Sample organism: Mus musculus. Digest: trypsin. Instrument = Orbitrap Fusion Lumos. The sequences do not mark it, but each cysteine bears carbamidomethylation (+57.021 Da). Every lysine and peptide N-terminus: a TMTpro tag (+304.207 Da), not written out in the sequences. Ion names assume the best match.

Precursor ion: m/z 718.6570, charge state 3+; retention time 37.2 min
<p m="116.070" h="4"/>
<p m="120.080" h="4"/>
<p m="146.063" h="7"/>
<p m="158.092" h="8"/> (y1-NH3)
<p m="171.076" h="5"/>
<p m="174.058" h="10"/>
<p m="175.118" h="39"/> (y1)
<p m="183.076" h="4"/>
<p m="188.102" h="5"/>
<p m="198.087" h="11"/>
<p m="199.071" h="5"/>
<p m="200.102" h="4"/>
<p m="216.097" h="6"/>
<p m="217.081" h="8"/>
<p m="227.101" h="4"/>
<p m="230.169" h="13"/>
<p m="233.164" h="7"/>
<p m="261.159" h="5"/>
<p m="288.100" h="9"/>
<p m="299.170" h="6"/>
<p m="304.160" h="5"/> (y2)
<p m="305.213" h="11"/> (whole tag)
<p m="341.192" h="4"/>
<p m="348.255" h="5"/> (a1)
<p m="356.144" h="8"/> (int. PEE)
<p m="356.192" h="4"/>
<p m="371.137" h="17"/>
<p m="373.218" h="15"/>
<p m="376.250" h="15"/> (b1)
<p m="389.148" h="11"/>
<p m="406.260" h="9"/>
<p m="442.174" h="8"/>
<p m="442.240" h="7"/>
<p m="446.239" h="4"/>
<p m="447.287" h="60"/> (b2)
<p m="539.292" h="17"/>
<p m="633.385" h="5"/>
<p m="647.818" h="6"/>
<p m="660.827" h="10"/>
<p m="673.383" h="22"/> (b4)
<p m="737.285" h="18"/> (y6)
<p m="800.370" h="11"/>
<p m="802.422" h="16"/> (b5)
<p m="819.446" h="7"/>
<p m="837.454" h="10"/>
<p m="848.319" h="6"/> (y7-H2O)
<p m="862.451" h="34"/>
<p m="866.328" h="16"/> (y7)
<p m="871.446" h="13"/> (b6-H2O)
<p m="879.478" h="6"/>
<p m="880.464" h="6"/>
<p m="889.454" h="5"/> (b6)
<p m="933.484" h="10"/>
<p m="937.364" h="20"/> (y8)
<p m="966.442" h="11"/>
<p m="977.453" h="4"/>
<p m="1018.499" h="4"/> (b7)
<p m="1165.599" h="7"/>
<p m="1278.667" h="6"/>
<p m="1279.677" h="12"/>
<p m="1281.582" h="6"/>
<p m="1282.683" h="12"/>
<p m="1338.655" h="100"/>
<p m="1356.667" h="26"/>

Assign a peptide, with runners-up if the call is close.
AAPEESEAQAEGCSEER 99%

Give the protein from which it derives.
H/ACA ribonucleoprotein complex subunit 2 (Nhp2, Q9CRB2), residues 6 to 22.